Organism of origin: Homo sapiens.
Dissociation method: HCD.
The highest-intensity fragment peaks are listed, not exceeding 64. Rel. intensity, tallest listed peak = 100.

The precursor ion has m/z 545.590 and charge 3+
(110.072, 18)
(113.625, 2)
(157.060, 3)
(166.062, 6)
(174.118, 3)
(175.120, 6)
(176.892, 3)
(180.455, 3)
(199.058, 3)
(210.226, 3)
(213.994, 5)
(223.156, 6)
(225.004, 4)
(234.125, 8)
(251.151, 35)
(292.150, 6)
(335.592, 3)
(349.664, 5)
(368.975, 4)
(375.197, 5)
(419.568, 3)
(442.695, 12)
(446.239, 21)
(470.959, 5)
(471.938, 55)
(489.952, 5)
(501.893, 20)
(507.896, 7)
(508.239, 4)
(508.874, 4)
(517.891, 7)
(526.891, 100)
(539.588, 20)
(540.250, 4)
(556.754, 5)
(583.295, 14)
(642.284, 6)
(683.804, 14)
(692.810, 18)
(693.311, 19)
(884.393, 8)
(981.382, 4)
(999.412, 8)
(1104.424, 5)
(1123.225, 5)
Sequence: LHTGNLDGEDHAAER (confidence 99%)
PTMs: none; Chemical formula: C66H103N23O26; Explained intensity: 46%; Protein match: Small ribosomal subunit protein uS3m (MRPS24, Q96EL2); Residues: 71-85; Organism: Homo sapiens; Measured neutral mass: 1633.748 Da; Residues whose order the peaks leave open: G4-N5, G8-E9, A13-E14
Peak identities: 251.151 b2 | 446.239 y4 | 539.588 p-H2O(3+) | 693.311 y13(2+) 13C | 110.072 immonium H | 692.810 y13(2+) | 583.295 y5 | 683.804 y13-H2O(2+) | 442.695 y8(2+) | 999.412 y9 | 884.393 y8 | 507.896 y14(3+) | 223.156 a2 | 292.150 y5(2+) | 175.120 y1 | 642.284 y12(2+) | 556.754 y10(2+) | 375.197 y3 | 349.664 y6(2+)